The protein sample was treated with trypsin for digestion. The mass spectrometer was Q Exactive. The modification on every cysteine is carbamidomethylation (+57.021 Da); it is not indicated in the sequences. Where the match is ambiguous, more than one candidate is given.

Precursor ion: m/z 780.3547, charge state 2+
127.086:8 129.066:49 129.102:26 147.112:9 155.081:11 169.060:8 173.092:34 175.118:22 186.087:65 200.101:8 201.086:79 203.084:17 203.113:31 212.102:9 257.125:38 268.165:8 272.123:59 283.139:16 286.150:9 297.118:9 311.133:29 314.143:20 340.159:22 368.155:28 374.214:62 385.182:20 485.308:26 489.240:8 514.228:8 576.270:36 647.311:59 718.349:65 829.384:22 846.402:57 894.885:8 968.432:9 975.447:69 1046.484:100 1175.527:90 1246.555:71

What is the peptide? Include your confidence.
1. GAGQAEAEQAASDAQR (near certain)

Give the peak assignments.
  175.118 y1
  374.214 y3
  489.240 y4
  576.270 y5
  647.311 y6
  718.349 y7
  846.402 y8
  975.447 y9
  1046.484 y10
  1175.527 y11
  1246.555 y12
  129.066 b2
  186.087 b3
  314.143 b4
  385.182 b5
  514.228 b6
  286.150 y2-17
  829.384 y8-17
  297.118 b4-17
  368.155 b5-17
  173.092 int AE-28
  200.101 int QA
  201.086 int AE
  257.125 int AGQ
  272.123 int AEA

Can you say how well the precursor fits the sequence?
The expected m/z is 780.3559, making the error -1.5 ppm.

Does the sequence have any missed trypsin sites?
Zero missed sites.

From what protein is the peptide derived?
Uncharacterized protein (PANT1444_LOCUS265, A0A7S0H846), residues 86 to 101.